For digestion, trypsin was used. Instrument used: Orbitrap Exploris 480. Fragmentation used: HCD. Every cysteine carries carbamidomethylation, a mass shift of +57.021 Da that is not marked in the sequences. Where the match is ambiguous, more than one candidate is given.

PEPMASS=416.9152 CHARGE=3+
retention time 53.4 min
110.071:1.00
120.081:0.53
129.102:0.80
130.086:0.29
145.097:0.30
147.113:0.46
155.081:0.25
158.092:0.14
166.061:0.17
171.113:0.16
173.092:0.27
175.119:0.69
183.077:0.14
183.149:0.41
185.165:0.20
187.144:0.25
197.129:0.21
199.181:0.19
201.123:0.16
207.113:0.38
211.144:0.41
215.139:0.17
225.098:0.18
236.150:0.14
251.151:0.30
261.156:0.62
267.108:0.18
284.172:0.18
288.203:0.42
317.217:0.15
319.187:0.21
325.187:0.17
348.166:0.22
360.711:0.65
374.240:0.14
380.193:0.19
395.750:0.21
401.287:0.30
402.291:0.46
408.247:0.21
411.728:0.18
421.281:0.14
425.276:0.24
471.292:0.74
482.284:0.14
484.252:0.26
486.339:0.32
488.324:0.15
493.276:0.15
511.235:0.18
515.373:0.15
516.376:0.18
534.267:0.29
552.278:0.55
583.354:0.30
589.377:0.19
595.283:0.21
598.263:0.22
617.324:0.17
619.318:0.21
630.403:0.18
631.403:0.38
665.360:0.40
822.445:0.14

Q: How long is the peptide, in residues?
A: Length: 11 residues.

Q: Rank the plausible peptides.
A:
  TAIHEIIPINK | 0.99

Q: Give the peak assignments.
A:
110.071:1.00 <Imm-H>
120.081:0.53 <?>
129.102:0.80 <y1-H2O>
130.086:0.29 <y1-NH3>
145.097:0.30 <a2>
147.113:0.46 <y1>
155.081:0.25 <b2-H2O>
158.092:0.14 <?>
166.061:0.17 <?>
171.113:0.16 <?>
173.092:0.27 <b2>
175.119:0.69 <?>
183.077:0.14 <?>
183.149:0.41 <?>
185.165:0.20 <?>
187.144:0.25 <?>
197.129:0.21 <?>
199.181:0.19 <?>
201.123:0.16 <?>
207.113:0.38 <?>
211.144:0.41 <?>
215.139:0.17 <?>
225.098:0.18 <?>
236.150:0.14 <y4²⁺>
251.151:0.30 <?>
261.156:0.62 <y2>
267.108:0.18 <?>
284.172:0.18 <?>
288.203:0.42 <?>
317.217:0.15 <?>
319.187:0.21 <?>
325.187:0.17 <internal-PIN>
348.166:0.22 <?>
360.711:0.65 <?>
374.240:0.14 <y3>
380.193:0.19 <internal-IHE>
395.750:0.21 <?>
401.287:0.30 <?>
402.291:0.46 <?>
408.247:0.21 <?>
411.728:0.18 <?>
421.281:0.14 <?>
425.276:0.24 <?>
471.292:0.74 <y4>
482.284:0.14 <y8²⁺>
484.252:0.26 <?>
486.339:0.32 <?>
488.324:0.15 <?>
493.276:0.15 <internal-IHEI>
511.235:0.18 <?>
515.373:0.15 <?>
516.376:0.18 <?>
534.267:0.29 <b5-H2O>
552.278:0.55 <b5>
583.354:0.30 <?>
589.377:0.19 <?>
595.283:0.21 <?>
598.263:0.22 <?>
617.324:0.17 <?>
619.318:0.21 <?>
630.403:0.18 <?>
631.403:0.38 <?>
665.360:0.40 <b6>
822.445:0.14 <?>

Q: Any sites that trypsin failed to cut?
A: None present.

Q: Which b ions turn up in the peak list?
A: b2, b5 and b6.